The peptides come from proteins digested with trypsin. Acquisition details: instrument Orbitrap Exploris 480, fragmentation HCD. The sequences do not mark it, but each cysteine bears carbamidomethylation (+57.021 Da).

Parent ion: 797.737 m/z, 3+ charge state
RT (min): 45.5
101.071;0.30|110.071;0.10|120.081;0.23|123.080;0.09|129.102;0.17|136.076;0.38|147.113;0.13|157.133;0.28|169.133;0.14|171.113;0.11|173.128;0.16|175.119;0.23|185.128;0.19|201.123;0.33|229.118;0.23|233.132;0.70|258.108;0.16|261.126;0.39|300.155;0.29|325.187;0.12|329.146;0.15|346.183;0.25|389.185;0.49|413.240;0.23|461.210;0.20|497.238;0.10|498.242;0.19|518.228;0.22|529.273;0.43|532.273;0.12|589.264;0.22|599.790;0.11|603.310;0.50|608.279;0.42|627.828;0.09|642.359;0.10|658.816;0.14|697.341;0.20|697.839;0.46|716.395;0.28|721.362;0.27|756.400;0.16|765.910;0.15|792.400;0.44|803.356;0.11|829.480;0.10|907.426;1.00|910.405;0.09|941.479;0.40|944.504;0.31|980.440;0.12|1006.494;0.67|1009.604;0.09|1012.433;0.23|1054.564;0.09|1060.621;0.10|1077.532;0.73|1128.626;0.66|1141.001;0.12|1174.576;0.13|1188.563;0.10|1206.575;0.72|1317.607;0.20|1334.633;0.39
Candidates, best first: {"DLLGEENKGFAYLGQNLPQER": "fairly high, 90%"}
Modifications: none; Intensity explained: 18%; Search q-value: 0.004; Organism: Streptomyces albidoflavus; Observed mass: 2390.189 Da; Order not fixed by the main ion series: D1-L2, L3-A11, G14-Q15, P18-E20
Peak annotations:
101.071;0.30 [immonium Q]|110.071;0.10 [unassigned]|120.081;0.23 [immonium F]|123.080;0.09 [unassigned]|129.102;0.17 [unassigned]|136.076;0.38 [immonium Y]|147.113;0.13 [unassigned]|157.133;0.28 [unassigned]|169.133;0.14 [unassigned]|171.113;0.11 [unassigned]|173.128;0.16 [unassigned]|175.119;0.23 [y1]|185.128;0.19 [unassigned]|201.123;0.33 [a2]|229.118;0.23 [b2]|233.132;0.70 [unassigned]|258.108;0.16 [unassigned]|261.126;0.39 [unassigned]|300.155;0.29 [unassigned]|325.187;0.12 [unassigned]|329.146;0.15 [unassigned]|346.183;0.25 [unassigned]|389.185;0.49 [unassigned]|413.240;0.23 [unassigned]|461.210;0.20 [unassigned]|497.238;0.10 [unassigned]|498.242;0.19 [unassigned]|518.228;0.22 [unassigned]|529.273;0.43 [y4]|532.273;0.12 [unassigned]|589.264;0.22 [unassigned]|599.790;0.11 [unassigned]|603.310;0.50 [unassigned]|608.279;0.42 [unassigned]|627.828;0.09 [unassigned]|642.359;0.10 [y5]|658.816;0.14 [unassigned]|697.341;0.20 [unassigned]|697.839;0.46 [unassigned]|716.395;0.28 [unassigned]|721.362;0.27 [unassigned]|756.400;0.16 [y6]|765.910;0.15 [unassigned]|792.400;0.44 [unassigned]|803.356;0.11 [unassigned]|829.480;0.10 [unassigned]|907.426;1.00 [unassigned]|910.405;0.09 [unassigned]|941.479;0.40 [y8]|944.504;0.31 [unassigned]|980.440;0.12 [unassigned]|1006.494;0.67 [unassigned]|1009.604;0.09 [unassigned]|1012.433;0.23 [unassigned]|1054.564;0.09 [y9]|1060.621;0.10 [unassigned]|1077.532;0.73 [unassigned]|1128.626;0.66 [unassigned]|1141.001;0.12 [unassigned]|1174.576;0.13 [b11]|1188.563;0.10 [unassigned]|1206.575;0.72 [unassigned]|1317.607;0.20 [unassigned]|1334.633;0.39 [unassigned]